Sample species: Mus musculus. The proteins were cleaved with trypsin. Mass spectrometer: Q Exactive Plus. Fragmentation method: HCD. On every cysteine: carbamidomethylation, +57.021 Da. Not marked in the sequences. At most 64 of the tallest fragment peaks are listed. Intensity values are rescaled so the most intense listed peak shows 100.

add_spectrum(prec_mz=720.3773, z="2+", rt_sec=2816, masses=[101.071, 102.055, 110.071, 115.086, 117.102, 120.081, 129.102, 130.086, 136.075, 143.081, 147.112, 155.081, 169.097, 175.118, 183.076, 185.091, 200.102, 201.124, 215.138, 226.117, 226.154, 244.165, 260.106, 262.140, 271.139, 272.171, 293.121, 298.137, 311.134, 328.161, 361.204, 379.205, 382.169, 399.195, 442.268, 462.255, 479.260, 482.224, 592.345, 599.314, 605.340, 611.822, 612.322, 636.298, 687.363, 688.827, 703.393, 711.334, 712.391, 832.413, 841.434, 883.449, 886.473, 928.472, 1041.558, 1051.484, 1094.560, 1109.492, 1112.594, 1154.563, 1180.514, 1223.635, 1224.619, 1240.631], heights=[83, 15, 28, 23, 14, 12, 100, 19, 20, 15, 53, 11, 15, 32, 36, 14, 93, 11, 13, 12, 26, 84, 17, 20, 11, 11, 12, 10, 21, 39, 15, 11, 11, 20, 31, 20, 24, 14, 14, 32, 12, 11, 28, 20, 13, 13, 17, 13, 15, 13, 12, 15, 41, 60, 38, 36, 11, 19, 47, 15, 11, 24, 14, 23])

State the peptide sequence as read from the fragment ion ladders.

The precursor appears at m/z 720.3773 with charge 2+; its neutral mass is 1438.740 Da.

Take water plus a proton (19.018) as the start and read the y series from the C-terminus:
y1 147.112: +128.094 = K
y2 262.140: +115.028 = D
y3 361.204: +99.064 = V
y4 462.255: +101.051 = T
y6 712.391: +250.136 = possibly H + L/I
y8 928.472: +216.081 = possibly D + T, or E + S
y9 1041.558: +113.086 = L/I
y10 1112.594: +71.036 = A
MH+ - last y ion: 327.15 = an open gap

Reading from the N-terminal end, the b series starts at a proton (1.007):
b2 200.102: +199.095 = possibly A + Q
b3 328.161: +128.059 = Q
b4 399.195: +71.034 = A
b6 599.314: +200.119 = possibly L/I + S, or T + V
b8 841.434: +242.120 = possibly E + L/I, or K + N, or N + Q

Joining the ladders at b 599.314 and y 928.472: 87.03 = S
Joining the ladders at b 599.314 and y 712.391: 129.05 = E
Joining the ladders at b 841.434 and y 712.391: 113.07 = L/I
Joining the ladders at b 841.434 and y 462.255: 137.07 = H

Result: {199.095}QALSELHTVDK, incomplete where a mass is shown. Each L may be isoleucine.

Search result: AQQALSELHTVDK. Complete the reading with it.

Gap 199.095 -> AQ (199.096)
Whole peptide: calculated 1438.742 Da, measured 1438.740.

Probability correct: 99%
Annotated peaks:
imm. Q	101.07
imm. E	102.06
imm. H	110.07
y1-H2O	129.10
y1-NH3	130.09
y1	147.11
b2-NH3	183.08
b2	200.10
internal LS	201.12
y2	262.14
b3-NH3	311.13
b3	328.16
y3	361.20
b4-NH3	382.17
b4	399.20
y4	462.26
b6	599.31
y11-H2O²⁺	611.82
y11-NH3²⁺	612.32
b7-NH3	711.33
y6	712.39
b8	841.43
y8	928.47
y9	1041.56
y10	1112.59
y11-NH3	1223.64
y11	1240.63